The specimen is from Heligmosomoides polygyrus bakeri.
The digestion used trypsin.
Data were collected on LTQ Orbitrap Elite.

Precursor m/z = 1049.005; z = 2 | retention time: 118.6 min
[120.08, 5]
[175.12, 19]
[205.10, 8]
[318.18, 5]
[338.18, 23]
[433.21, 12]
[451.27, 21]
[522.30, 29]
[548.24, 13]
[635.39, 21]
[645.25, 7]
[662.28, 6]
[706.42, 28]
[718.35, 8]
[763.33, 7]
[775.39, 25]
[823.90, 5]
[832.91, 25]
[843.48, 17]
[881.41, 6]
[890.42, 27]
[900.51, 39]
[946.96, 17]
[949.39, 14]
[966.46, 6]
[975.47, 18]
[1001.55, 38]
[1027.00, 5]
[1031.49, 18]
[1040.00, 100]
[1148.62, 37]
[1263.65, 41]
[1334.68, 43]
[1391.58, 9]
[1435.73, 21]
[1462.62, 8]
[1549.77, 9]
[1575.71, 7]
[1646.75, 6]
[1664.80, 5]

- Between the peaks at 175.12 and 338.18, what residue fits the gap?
  Observed difference: 163.06. Matching residue: tyrosine (Y). Residue mass: 163.06.

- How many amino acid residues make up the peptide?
  19 residues long.

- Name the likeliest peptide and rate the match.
  FGLDDNTADFTGHALALYR
Confidence: near certain

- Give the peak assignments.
  175.12 is y1 +R | 338.18 is y2 +Y | 451.27 is y3 +L | 522.30 is y4 +A | 635.39 is y5 +L | 706.42 is y6 +A | 843.48 is y7 +H | 900.51 is y8 +G | 1001.55 is y9 +T | 1148.62 is y10 +F | 1263.65 is y11 +D | 1334.68 is y12 +A | 1435.73 is y13 +T | 1549.77 is y14 +N | 775.39 is y14^2+ | 1664.80 is y15 +D | 832.91 is y15^2+ | 890.42 is y16^2+ +D | 946.96 is y17^2+ +L | 975.47 is y18^2+ +G | 205.10 is b2 +FG | 433.21 is b4 +LD | 548.24 is b5 +D | 662.28 is b6 +N | 763.33 is b7 +T | 949.39 is b9 +AD | 1391.58 is b13 | 1462.62 is b14 +A | 1575.71 is b15 +L | 1646.75 is b16 +A | 823.90 is y15-18^2+ | 881.41 is y16-18^2+ | 966.46 is y18-18^2+ | 645.25 is b6-17 | 1040.00 is prec-18^2+ | 120.08 is imm F